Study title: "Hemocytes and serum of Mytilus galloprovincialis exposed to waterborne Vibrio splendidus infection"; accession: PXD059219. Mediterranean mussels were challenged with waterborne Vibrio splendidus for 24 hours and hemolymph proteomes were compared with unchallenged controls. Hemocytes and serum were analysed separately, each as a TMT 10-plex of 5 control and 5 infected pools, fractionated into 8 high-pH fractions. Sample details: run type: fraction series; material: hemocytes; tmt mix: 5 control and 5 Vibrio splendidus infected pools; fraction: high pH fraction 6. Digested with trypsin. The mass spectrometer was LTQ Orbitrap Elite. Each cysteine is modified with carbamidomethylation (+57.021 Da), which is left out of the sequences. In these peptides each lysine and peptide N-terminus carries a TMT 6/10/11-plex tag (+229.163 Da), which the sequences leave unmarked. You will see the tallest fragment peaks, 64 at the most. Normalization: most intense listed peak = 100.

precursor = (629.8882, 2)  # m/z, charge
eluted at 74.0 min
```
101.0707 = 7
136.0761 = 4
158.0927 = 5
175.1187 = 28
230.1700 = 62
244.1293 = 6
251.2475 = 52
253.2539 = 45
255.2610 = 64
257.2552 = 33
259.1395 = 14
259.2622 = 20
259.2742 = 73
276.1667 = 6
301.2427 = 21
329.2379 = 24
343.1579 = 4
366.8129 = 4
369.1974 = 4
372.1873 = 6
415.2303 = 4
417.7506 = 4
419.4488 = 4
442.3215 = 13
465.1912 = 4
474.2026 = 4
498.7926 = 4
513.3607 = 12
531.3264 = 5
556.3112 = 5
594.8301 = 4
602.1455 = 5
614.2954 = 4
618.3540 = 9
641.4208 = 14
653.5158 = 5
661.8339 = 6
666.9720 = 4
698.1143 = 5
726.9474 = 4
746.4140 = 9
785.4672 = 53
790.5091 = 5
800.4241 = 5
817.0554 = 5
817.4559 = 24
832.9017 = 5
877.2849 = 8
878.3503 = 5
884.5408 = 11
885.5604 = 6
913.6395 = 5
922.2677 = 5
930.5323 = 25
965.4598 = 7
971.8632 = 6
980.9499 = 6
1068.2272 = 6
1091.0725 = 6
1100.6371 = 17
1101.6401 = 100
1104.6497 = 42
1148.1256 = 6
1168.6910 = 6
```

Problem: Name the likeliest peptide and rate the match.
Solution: VIAQSGVVTR (0.99)

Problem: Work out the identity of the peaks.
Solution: 175.12 = y1 +R | 276.17 = y2 +T | 531.33 = y5 +GVV | 618.35 = y6 +S | 746.41 = y7 +Q | 817.46 = y8 +A | 930.53 = y9 +I | 329.24 = b1 +V | 442.32 = b2 +I | 513.36 = b3 +A | 641.42 = b4 +Q | 785.47 = b6 +SG | 884.54 = b7 +V | 158.09 = y1-NH3 | 259.14 = y2-NH3 | 800.42 = y8-NH3 | 301.24 = a1 | 244.13 = SGV internal | 372.19 = QSGV internal | 101.07 = imm(Q) | 230.17 = cleaved tag

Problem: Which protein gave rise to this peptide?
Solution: Carboxylic ester hydrolase (MGAL_10B003787, A0A8B6FDR5), residues 237 to 246.

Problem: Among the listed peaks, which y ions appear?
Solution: y1, y2, y5, y6, y7, y8 and y9.